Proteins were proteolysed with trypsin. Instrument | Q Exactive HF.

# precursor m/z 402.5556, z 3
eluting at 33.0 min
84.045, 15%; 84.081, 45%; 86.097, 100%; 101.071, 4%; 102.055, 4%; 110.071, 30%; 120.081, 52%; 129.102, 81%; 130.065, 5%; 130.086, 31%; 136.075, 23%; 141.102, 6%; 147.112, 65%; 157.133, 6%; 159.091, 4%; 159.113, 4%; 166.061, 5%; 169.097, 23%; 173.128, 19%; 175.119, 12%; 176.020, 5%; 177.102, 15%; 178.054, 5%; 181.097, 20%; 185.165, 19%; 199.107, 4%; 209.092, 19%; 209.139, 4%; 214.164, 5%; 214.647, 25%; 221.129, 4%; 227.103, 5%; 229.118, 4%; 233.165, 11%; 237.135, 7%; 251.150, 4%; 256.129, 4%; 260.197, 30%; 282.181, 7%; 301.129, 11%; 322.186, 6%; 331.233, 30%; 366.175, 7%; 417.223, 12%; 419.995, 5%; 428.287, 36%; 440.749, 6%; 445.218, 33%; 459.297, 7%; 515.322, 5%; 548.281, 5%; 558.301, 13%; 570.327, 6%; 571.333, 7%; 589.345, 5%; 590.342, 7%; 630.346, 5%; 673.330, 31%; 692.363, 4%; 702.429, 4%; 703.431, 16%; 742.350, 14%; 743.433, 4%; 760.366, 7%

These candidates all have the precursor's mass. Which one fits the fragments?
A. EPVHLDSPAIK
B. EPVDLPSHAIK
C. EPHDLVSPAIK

(A)

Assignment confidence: 99%
Peaks accounted for: 84.045 [imm(E-H2O)], 84.081 [imm(K-NH3)], 86.097 [imm(L/I)], 102.055 [a1], 110.071 [imm(H)], 129.102 [y1-H2O], 130.086 [y1-NH3], 141.102 [internal-PA-CO], 147.112 [y1], 169.097 [internal-PA], 199.107 [a2], 209.092 [b2-H2O], 209.139 [internal-VH-CO], 214.647 [y4^2], 227.103 [b2], 229.118 [internal-LD], 237.135 [internal-VH], 251.150 [internal-HL], 256.129 [internal-SPA], 260.197 [y2], 282.181 [internal-PAI], 331.233 [y3], 366.175 [internal-HLD], 428.287 [y4], 440.749 [y8^2], 445.218 [b4-H2O], 515.322 [y5], 558.301 [b5-H2O], 630.346 [y6], 673.330 [b6-H2O], 743.433 [y7], 760.366 [b7-H2O]